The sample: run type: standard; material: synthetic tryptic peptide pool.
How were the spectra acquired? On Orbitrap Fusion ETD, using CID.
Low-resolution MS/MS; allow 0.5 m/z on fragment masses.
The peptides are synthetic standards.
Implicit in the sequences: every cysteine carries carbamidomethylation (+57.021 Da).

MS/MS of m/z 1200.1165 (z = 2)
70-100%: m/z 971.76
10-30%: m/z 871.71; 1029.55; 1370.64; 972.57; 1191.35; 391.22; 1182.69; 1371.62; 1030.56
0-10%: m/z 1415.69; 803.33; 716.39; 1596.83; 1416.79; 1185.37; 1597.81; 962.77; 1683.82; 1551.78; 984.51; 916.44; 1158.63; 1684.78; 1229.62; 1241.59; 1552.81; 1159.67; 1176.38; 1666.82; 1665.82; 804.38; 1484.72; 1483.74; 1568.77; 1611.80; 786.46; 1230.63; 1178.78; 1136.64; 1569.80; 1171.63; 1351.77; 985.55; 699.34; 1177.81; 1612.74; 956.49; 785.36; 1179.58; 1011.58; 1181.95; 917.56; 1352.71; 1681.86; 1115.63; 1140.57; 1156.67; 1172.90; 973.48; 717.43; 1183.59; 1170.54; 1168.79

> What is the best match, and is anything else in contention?
AALSDAELGRWAELLSPLDESR
Confidence: confident, 99%

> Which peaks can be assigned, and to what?
391.22 → y3
716.39 → y6
717.43 → y6+i
785.36 → y7-H2O
803.33 → y7
804.38 → y7+i
871.71 → y15^2
916.44 → y8
917.56 → y8+i
956.49 → a10
971.76 → y17^2
984.51 → b10
985.55 → b10+i
1011.58 → y9-H2O
1029.55 → y9
1030.56 → y9+i
1140.57 → y10-H2O
1158.63 → y10
1159.67 → y10+i
1170.54 → b11
1191.35 → precursor-H2O^2
1229.62 → y11
1230.63 → y11+i
1241.59 → b12
1370.64 → b13
1371.62 → b13+i
1415.69 → y12
1416.79 → y12+i
1483.74 → b14
1484.72 → b14+i
1596.83 → b15
1597.81 → b15+i
1611.80 → y14-NH3
1612.74 → y14-NH3+i
1665.82 → b16-H2O
1683.82 → b16
1684.78 → b16+i

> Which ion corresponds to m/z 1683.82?
The peak at m/z 1683.82 comes from b16, that is, the first 16 residues (AALSDAELGRWAELLS), charge 1+.

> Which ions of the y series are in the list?
y3, y6, y7, y8, y9, y10, y11, y12, y15 and y17.